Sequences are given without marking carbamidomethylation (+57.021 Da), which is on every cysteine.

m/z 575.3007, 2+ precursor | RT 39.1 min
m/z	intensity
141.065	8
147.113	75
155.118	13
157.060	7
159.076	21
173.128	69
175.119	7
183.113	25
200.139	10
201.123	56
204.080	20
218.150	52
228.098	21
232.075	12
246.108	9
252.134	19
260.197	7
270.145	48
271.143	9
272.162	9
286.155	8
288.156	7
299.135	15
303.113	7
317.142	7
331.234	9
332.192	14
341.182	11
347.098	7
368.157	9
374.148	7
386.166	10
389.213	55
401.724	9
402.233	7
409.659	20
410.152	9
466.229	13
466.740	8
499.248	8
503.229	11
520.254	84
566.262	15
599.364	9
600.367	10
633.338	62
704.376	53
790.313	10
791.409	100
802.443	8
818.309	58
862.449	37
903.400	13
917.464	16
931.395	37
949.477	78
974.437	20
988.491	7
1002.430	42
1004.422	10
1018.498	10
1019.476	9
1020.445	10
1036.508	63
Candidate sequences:
1. LSSASAIMGNAK (very high)
Elemental formula: C47H84N14O17S | Calculated mass: 1148.5860 Da | Mass error: +0.8 ppm | Neutral mass: 1148.587 Da | Termini: one end was not made by the enzyme | Order not shown by the fragments: none
Assigned peaks: 141.065 int SA-H2O, 147.113 y1, 159.076 int SA, 173.128 a2, 183.113 b2-H2O, 200.139 y2-H2O, 201.123 b2, 218.150 y2, 228.098 int SSA-H2O, 246.108 int SSA, 270.145 b3-H2O, 272.162 int SAI, 288.156 b3, 303.113 int MGN, 332.192 y3, 341.182 b4-H2O, 374.148 int MGNA, 389.213 y4, 499.248 b6-H2O, 503.229 y5-NH3, 520.254 y5, 633.338 y6, 704.376 y7, 791.409 y8, 862.449 y9, 949.477 y10, 1018.498 y11-H2O, 1019.476 y11-NH3, 1036.508 y11

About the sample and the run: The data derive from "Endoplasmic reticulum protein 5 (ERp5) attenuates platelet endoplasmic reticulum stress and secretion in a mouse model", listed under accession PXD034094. This sample is of Mus musculus origin. Sample details: genotype: wild type; material: platelet releasate; treatment: thrombin 0.5 U/ml; time: 5 min; sex: male. Enzyme: trypsin. The instrument was Q Exactive HF, and the fragmentation method was HCD.